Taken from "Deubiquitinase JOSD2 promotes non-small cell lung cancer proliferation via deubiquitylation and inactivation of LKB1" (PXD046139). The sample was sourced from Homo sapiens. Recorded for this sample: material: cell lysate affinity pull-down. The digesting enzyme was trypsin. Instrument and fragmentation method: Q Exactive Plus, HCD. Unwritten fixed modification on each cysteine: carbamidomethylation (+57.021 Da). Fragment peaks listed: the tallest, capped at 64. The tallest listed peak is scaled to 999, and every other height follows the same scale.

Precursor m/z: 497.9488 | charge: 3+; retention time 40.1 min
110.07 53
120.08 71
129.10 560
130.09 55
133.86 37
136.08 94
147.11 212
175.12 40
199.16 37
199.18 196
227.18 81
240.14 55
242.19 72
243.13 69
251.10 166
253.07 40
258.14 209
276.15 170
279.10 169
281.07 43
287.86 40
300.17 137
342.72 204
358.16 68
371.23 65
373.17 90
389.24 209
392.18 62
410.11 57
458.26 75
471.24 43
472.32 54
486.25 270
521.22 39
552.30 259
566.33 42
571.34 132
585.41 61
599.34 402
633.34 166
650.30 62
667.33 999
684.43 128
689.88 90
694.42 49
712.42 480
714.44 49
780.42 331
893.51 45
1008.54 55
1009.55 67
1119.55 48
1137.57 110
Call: ILKEDILN[+0.9840]YLEK
Certainty: confident, 98%
Other contenders: none close
Modified residues: deamidation on N8; Chemical formula: C69H114N14O22; Theoretical neutral mass: 1490.8232 Da; Matched intensity: 87%; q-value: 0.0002; From protein: Lipoamide acyltransferase component of branched-chain alpha-keto acid dehydrogenase complex, mitochondrial (DBT, P11182); Position in protein: 200-211; Species: Homo sapiens; Neutral mass: 1490.825 Da; Residues whose order the peaks leave open: none
Interpreted peaks:
129.10 y1-H2O
130.09 y1-NH3
136.08 imm(Y)
147.11 y1
199.18 a2
227.18 b2
242.19 int. LK
243.13 int. LE
251.10 int. N[+0.9840]Y-CO
258.14 y2-H2O
276.15 y2
279.10 int. N[+0.9840]Y
300.17 b5^2+
358.16 int. EDI
371.23 y3-H2O
373.17 int. KED
389.24 y3
392.18 int. LN[+0.9840]Y
486.25 int. LKED
521.22 int. N[+0.9840]YLE
552.30 y4
571.34 a5
599.34 b5
633.34 y10^2+
650.30 y5-NH3
667.33 y5
684.43 a6
689.88 y11^2+
694.42 b6-H2O
712.42 b6
780.42 y6
893.51 y7
1008.54 y8
1009.55 y8 isotope
1119.55 y9-H2O
1137.57 y9